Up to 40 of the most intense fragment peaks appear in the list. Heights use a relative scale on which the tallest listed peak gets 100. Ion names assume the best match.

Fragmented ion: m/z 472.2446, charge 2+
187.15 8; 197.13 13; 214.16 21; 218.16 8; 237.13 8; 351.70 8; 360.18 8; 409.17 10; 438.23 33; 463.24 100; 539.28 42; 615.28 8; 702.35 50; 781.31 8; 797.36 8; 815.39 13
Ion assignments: 438.23 [y4], 539.28 [y5], 702.35 [y6], 797.36 [b7], 214.16 [a2], 463.24 [prec-H2O 2+]
Interpretation: QLYTGYAK, 99%
Modified residues: none | Monoisotopic mass: 942.4811 Da | Precursor error: -6.8 ppm | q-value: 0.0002 | Stretches of unproven order: Q1-L2, G5-A7

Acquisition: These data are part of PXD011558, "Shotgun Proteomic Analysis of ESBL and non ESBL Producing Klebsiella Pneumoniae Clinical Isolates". Sample organism: Klebsiella pneumoniae subsp. pneumoniae KP5-1. Digest: trypsin. The measurements were made on TripleTOF 5600.